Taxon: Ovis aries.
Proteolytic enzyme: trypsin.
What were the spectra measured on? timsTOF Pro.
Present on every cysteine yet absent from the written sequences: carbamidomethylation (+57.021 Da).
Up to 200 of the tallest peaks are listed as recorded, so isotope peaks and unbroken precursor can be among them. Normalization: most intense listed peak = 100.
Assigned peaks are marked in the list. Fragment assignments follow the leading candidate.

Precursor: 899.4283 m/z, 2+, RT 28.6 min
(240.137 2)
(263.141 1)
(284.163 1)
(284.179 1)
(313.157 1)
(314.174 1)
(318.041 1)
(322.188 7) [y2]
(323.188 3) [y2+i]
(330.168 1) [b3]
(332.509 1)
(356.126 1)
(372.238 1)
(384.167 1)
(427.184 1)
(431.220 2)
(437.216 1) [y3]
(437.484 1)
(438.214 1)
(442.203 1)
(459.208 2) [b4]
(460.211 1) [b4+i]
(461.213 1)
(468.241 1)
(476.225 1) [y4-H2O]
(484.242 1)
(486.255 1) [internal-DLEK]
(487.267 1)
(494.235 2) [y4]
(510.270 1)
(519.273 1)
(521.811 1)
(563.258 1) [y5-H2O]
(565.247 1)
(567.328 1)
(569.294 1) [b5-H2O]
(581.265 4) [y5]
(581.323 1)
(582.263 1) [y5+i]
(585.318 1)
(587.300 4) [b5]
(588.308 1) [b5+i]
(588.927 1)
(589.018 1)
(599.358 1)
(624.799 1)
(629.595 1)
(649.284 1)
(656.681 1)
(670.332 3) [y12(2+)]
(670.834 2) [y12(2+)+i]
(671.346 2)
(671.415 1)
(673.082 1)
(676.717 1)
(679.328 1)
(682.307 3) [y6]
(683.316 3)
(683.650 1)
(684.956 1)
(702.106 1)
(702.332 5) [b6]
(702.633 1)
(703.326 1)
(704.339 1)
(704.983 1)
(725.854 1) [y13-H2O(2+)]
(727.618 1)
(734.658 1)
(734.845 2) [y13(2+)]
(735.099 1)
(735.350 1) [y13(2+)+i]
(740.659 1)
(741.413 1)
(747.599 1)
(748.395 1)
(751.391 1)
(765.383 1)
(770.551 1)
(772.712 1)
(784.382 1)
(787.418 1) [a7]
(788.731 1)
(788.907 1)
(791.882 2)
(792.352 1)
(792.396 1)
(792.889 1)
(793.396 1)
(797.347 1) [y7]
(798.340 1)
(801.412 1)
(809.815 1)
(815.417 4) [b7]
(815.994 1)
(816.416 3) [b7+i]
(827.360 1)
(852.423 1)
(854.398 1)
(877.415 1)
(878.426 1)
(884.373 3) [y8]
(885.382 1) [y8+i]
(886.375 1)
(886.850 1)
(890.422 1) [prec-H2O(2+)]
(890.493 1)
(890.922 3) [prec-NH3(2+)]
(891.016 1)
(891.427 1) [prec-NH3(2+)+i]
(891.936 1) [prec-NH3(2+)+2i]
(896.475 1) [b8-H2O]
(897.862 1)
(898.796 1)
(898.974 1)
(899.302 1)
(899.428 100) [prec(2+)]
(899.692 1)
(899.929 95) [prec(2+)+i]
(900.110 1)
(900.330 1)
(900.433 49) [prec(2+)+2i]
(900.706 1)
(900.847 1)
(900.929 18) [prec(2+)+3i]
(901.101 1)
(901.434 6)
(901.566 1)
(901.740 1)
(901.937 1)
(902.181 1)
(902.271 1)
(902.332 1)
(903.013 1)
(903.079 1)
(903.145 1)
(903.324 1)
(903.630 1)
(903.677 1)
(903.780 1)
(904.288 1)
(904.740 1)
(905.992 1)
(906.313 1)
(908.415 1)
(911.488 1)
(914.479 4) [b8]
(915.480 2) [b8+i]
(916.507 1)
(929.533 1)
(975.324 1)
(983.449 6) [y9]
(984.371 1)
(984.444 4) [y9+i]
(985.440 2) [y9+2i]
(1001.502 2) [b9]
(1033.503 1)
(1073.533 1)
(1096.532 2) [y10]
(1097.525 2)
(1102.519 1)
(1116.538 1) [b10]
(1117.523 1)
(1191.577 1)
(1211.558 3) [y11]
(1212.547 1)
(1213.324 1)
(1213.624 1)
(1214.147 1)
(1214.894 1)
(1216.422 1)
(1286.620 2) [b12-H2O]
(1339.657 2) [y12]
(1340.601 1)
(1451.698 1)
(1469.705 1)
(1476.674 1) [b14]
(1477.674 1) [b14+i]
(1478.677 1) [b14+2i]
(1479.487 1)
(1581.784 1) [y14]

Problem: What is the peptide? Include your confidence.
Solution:
1. TDLEKDIVSDTSGDFR (prob. 0.99)

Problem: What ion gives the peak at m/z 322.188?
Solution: The signal at m/z 322.188 is annotated y2: the last 2 residues (FR), charge 1+.